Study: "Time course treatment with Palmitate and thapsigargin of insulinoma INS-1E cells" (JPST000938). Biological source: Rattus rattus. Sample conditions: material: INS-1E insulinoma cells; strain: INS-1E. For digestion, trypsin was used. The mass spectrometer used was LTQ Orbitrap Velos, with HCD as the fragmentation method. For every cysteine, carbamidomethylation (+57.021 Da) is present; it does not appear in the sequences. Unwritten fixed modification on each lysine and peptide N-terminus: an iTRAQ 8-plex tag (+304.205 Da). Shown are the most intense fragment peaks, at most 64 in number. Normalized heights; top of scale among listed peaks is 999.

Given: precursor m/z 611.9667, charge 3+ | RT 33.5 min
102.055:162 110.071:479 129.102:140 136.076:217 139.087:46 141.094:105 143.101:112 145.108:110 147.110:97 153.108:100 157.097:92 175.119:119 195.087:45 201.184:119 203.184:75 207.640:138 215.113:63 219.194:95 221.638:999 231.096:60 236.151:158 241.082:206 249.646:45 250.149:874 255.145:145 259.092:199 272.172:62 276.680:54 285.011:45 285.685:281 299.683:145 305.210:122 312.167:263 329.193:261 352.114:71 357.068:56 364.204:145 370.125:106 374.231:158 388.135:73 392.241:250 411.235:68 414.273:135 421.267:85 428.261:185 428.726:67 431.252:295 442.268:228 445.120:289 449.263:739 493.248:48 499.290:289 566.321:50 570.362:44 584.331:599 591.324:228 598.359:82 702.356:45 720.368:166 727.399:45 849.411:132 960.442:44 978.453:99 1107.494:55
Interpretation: HGVEEEEEYVGPR (confidence 0.99)
Modifications: only the fixed ones
Chemical formula: C72[13C]7H120N21[15N]O28
Precursor error: -3.5 ppm
Share of listed intensity explained: 61%
Bonds covered: 12 of 12
Protein match: Bystin (Bysl, Q80WL2)
Position in protein: 40-52
Precursor neutral mass: 1832.878 Da
Peak labels: y1 175.119 | y2 272.172 | y3 329.193 | y4 428.261 | y5 591.324 | y6 720.368 | y7 849.411 | y8 978.453 | y9 1107.494 | b1 442.268 | b1++ 221.638 | b2 499.290 | b2++ 250.149 | b3 598.359 | b3++ 299.683 | b4 727.399 | b4++ 364.204 | b5++ 428.726 | b6++ 493.248 | y2-NH3 255.145 | y3-NH3 312.167 | y4-NH3 411.235 | y6-H2O 702.356 | y8-H2O 960.442 | a1 414.273 | a3 570.362 | internal-GV-CO 129.102 | internal-GV 157.097 | internal-EE-CO 231.096 | internal-EE-H2O 241.082 | internal-EE 259.092 | internal-EEE-H2O 370.125 | internal-EEE 388.135 | imm. E 102.055 | imm. H 110.071 | imm. Y 136.076 | whole tag 305.210